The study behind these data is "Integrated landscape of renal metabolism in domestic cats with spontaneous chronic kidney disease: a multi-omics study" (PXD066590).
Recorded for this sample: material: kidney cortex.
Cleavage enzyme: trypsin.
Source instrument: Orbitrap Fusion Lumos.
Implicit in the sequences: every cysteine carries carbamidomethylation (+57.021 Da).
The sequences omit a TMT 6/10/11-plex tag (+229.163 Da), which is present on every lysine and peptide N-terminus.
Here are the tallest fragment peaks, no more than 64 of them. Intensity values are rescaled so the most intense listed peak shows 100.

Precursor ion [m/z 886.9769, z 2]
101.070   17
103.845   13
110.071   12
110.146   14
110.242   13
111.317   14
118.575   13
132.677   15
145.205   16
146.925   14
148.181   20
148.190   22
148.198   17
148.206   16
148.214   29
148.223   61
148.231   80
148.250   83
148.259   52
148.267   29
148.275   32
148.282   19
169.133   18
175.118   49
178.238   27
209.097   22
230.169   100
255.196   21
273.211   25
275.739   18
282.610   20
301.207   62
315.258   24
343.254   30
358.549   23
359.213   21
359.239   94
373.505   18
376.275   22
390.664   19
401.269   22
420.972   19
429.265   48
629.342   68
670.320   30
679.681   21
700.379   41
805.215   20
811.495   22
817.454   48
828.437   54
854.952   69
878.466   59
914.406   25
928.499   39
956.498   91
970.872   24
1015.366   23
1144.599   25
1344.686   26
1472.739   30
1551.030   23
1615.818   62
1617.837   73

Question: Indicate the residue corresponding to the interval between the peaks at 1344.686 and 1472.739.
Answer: A gap of 128.053 fits glutamine (Q), residue mass 128.059.

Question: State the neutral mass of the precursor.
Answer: Using (m/z − 1.00728) × 2, the mass is 1771.939 Da.

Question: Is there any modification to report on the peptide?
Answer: No, none.

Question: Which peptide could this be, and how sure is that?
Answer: AQAEAQQPVFDALR (99%)

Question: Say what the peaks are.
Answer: imm Q at 101.070, y1 at 175.118, whole tag at 230.169, a1 at 273.211, b1 at 301.207, y3 at 359.239, a2 at 401.269, b2 at 429.265, b4 at 629.342, b5 at 700.379, y7 at 817.454, b6 at 828.437, precursor-NH3++ at 878.466, a7 at 928.499, b7 at 956.498, y10 at 1144.599, y12 at 1344.686, y13 at 1472.739